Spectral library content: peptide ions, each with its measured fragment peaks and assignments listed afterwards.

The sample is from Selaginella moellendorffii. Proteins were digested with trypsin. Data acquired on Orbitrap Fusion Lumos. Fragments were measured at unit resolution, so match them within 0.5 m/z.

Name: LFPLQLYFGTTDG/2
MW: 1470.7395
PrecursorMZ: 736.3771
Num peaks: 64
320.19 85
450.34 121 y5
532.43 116
559.40 75
597.42 559 y6
598.52 111 y6 iso1
599.61 247 b5
648.65 65
651.16 62
664.17 57
669.52 74
672.70 144
685.41 105
687.61 56
698.02 72
701.45 74
702.60 58
708.57 66
711.83 98
712.65 999 b6
713.64 255 b6 iso1
714.87 144
716.76 56
718.75 176
719.61 69
720.88 71
722.56 95
723.81 81
724.58 300
725.57 148
726.67 163
727.56 171 p-H2O++
728.51 585
729.54 155
742.60 114
760.53 881 y7
761.47 236 y7 iso1
774.82 60
800.72 79
815.86 56
853.14 78
858.76 63 b7-NH3
873.61 307 y8
874.65 214 y8 iso1
875.69 666 b7
876.74 240 b7 iso1
878.73 79
914.76 65
938.71 105
964.50 111
1001.69 85 y9
1002.64 58 y9 iso1
1022.81 473 b8
1023.95 187 b8 iso1
1045.81 68
1051.91 60
1052.83 67
1132.99 69
1133.94 89
1151.00 193
1151.94 288
1152.98 97
1180.88 100 b10
1209.12 64
Probability correct: 99%

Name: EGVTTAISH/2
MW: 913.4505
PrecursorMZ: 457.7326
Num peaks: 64
185.23 84
213.20 102
243.21 187 y2
260.29 53
286.24 40 b3
294.30 45
342.40 159
356.26 253 y3
357.11 39 y3 iso1
358.00 42
369.33 136 b4-H2O
371.33 103
400.65 51
414.30 47
423.65 39
427.34 445 y4
428.33 193
429.34 42
430.99 428
434.37 240
435.39 49
436.65 66
439.09 41
440.15 845
440.98 63
442.14 72
442.89 50
443.60 39
445.23 108
446.26 118
447.51 59
448.69 791 p-H2O++
449.46 527
451.01 112
451.63 130
452.31 88
470.38 85 b5-H2O
523.35 210
524.40 46
528.37 301 y5
529.52 96 y5 iso1
541.47 138
542.50 45
556.33 58
557.28 51
558.56 41
570.55 48
577.17 54
578.97 999
580.00 377
580.96 85
629.49 261 y6
630.49 120 y6 iso1
635.54 114
636.69 89
654.41 302 b7-H2O
655.53 63 b7-H2O iso1
671.54 68
683.51 290
684.47 107
687.66 78
688.59 42
701.67 40
741.63 42
Probability correct: 99%